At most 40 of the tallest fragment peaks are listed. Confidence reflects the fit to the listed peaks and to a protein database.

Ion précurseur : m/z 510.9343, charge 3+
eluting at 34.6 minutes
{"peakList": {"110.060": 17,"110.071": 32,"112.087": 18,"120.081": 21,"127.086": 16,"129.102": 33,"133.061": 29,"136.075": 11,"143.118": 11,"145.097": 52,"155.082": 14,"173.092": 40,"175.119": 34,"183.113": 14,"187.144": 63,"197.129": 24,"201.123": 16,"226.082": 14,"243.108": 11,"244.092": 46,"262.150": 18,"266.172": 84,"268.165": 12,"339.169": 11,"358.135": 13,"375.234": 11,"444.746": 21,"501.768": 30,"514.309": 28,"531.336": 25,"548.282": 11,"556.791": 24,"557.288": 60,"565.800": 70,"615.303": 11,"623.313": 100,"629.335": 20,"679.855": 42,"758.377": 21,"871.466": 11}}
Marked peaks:
y1 +R 175.119
y2 +S 262.150
y4 +LR 531.336
y4(2+) 266.172
y7(2+) +LED 444.746
y8(2+) +N 501.768
y9(2+) +Q 565.800
y10(2+) +D 623.313
y11(2+) +I 679.855
b2 +AT 173.092
y4-NH3 514.309
y5-NH3 629.335
y6-NH3 758.377
y7-NH3 871.466
y9-H2O(2+) 556.791
y9-NH3(2+) 557.288
b2-H2O 155.082
b3-H2O 268.165
a2 145.097
int(QN) 243.108
int(DQ) 244.092
int(DQN) 358.135
immonium R-NH3 112.087
Sequences that fit:
1) ATIDQNLEDLRSR (firm)
PTMs: none | Theoretical neutral mass: 1529.7798 Da | Intensity explained: 70% | Bond coverage: 8 of 12 | Protein: Apolipoprotein A-IV (Apoa4, P02651) | Residues: 210-222 | Precursor neutral mass: 1529.781 Da

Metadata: Organism: Rattus rattus. Exploratory bottom-up proteomics of rat limb bones to see how post-mortem conditions affect bone protein decay over short forensic timescales. Whole carcasses and excised fleshed limbs were exposed on a plastic surface, and defleshed bones were buried in soil. Samples were retrieved at intervals over 28 weeks, with 0-week controls. Recorded for this sample: material: limb bone; extract: acid-insoluble guanidine hydrochloride extract. Protein digestion was performed with trypsin. Tandem mass spectra were obtained on Q Exactive HF.